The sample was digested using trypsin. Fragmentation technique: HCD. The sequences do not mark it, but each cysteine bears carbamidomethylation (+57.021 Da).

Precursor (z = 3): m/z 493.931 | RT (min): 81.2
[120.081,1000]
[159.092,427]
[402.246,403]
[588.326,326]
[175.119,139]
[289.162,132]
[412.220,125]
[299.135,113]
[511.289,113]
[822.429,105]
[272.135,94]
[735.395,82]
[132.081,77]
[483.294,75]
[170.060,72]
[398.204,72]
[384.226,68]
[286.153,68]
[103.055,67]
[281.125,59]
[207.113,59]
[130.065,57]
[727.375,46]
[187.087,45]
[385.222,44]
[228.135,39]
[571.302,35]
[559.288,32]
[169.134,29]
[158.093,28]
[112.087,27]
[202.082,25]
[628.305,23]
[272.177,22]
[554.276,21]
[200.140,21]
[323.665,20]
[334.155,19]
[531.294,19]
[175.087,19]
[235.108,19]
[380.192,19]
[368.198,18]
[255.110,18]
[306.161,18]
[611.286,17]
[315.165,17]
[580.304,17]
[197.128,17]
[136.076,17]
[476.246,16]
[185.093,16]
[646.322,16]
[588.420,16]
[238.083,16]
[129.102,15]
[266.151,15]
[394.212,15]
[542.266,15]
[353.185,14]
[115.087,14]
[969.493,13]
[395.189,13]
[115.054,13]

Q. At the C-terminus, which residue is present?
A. R (arginine).

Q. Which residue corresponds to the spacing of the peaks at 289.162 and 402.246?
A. The gap is 113.084, which matches leucine or isoleucine (L/I), residue mass 113.084.

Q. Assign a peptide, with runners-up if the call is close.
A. {"VPSNLFSFWLNR": "high"}

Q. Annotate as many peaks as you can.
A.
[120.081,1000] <imm(F)>
[159.092,427] <imm(W)>
[402.246,403] <y3>
[588.326,326] <y4>
[175.119,139] <y1>
[289.162,132] <y2>
[412.220,125] <int PSNL>
[299.135,113] <int PSN>
[511.289,113] <b5>
[822.429,105] <y6>
[272.135,94] <y2-NH3>
[735.395,82] <y5>
[132.081,77] <unassigned>
[483.294,75] <a5>
[170.060,72] <unassigned>
[398.204,72] <b4>
[384.226,68] <unassigned>
[286.153,68] <y4-NH3 2+>
[103.055,67] <unassigned>
[281.125,59] <int PSN-H2O>
[207.113,59] <int FS-CO>
[130.065,57] <unassigned>
[727.375,46] <b7-H2O>
[187.087,45] <unassigned>
[385.222,44] <y3-NH3>
[228.135,39] <int NL>
[571.302,35] <y4-NH3>
[559.288,32] <int PSNLF>
[169.134,29] <a2>
[158.093,28] <y1-NH3>
[112.087,27] <imm(R-NH3)>
[202.082,25] <int SN>
[628.305,23] <unassigned>
[272.177,22] <unassigned>
[554.276,21] <unassigned>
[200.140,21] <int NL-CO>
[323.665,20] <unassigned>
[334.155,19] <int FW>
[531.294,19] <unassigned>
[175.087,19] <unassigned>
[235.108,19] <int FS>
[380.192,19] <b4-H2O>
[368.198,18] <y5 2+>
[255.110,18] <unassigned>
[306.161,18] <int FW-CO>
[611.286,17] <unassigned>
[315.165,17] <int SNL>
[580.304,17] <unassigned>
[197.128,17] <b2>
[136.076,17] <unassigned>
[476.246,16] <y7-H2O 2+>
[185.093,16] <int PS>
[646.322,16] <int PSNLFS>
[588.420,16] <unassigned>
[238.083,16] <unassigned>
[129.102,15] <unassigned>
[266.151,15] <b3-H2O>
[394.212,15] <unassigned>
[542.266,15] <unassigned>
[353.185,14] <unassigned>
[115.087,14] <unassigned>
[969.493,13] <y7>
[395.189,13] <unassigned>
[115.054,13] <unassigned>